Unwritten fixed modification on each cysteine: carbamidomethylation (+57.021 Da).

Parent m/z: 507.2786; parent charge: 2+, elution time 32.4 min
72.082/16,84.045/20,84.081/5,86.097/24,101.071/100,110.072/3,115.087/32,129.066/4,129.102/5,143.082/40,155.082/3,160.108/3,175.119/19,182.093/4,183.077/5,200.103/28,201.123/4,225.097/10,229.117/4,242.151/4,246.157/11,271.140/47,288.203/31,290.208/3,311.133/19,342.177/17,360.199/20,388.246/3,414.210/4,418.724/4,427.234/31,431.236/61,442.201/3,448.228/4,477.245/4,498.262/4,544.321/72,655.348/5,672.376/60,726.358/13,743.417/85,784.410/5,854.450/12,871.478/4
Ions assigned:
  175.119 y1
  246.157 y2
  360.199 y3
  431.236 y4
  544.321 y5
  672.376 y6
  743.417 y7
  871.478 y8
  143.082 b2
  271.140 b3
  342.177 b4
  414.210 y4-NH3
  655.348 y6-NH3
  854.450 y8-NH3
  115.087 a2
  200.103 int AQ
  242.151 int QL
  84.045 immonium Q-NH3
  86.097 immonium L/I
  101.071 immonium Q
Peptide call: AAQAQLANAR - 0.99
PTMs: none
Chemical formula: C41H72N16O14
Monoisotopic mass: 1012.5414 Da
Error: +1.2 ppm
Backbone bonds with an ion: 8 of 9
Protein match: Probable Resistance-Nodulation-Cell Division (RND) efflux membrane fusion protein (PA0156, Q9I6X6)
Protein positions: 162-171
Order not shown by the fragments: none

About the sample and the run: Source species: Pseudomonas aeruginosa PAO1. The study asks how Pseudomonas aeruginosa changes its proteome when it senses siderophores made by other microbes (xenosiderophores). PAO1 was grown under iron starvation with or without different xenosiderophores, and cell lysates were analysed by shotgun proteomics in biological triplicates. Experimental condition: strain: PAO1; material: cell lysate; medium: iron-starvation medium. Proteins were proteolysed with trypsin. The measurements were made on Q Exactive.